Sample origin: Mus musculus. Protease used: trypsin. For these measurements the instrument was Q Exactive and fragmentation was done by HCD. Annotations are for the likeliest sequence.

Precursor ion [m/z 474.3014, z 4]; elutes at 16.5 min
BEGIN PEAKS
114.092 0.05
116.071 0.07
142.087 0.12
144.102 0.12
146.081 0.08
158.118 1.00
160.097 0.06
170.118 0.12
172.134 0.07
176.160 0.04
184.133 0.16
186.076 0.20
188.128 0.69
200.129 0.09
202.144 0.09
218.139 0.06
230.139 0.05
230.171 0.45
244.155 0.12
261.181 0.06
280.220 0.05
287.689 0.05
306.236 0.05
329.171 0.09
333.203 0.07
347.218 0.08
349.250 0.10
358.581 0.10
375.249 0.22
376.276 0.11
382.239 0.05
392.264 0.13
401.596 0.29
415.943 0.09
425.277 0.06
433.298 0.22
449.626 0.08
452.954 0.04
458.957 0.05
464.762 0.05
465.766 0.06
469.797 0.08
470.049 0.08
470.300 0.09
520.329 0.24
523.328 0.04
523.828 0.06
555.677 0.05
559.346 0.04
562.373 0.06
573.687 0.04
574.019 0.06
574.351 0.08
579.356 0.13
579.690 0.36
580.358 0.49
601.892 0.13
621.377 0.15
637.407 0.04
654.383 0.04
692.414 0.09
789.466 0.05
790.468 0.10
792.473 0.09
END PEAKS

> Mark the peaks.
230.171 = whole tag | 358.581 = b(3)+++ | 376.276 = y(1) | 401.596 = b(4)+++ | 425.277 = b(5)+++ | 433.298 = y(2) | 458.957 = b(6)+++ | 469.797 = precursor-H2O++++ | 470.049 = precursor-H2O++++ isotope | 470.300 = precursor-H2O++++ 2nd isotope | 520.329 = y(3) | 601.892 = b(4)++ | 621.377 = y(4) | 637.407 = b(5)++ | 654.383 = y(8)++ | 692.414 = y(5)

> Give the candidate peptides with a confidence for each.
(+229.16)-K(+229.16)K(+229.16)EEATSGK(+229.16), 0.99

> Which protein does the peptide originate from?
Myosin-2 (Myh2, G3UW82), residues 206 to 214 (shared; other genes: 2).

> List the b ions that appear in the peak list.
b3, b4, b5 and b6.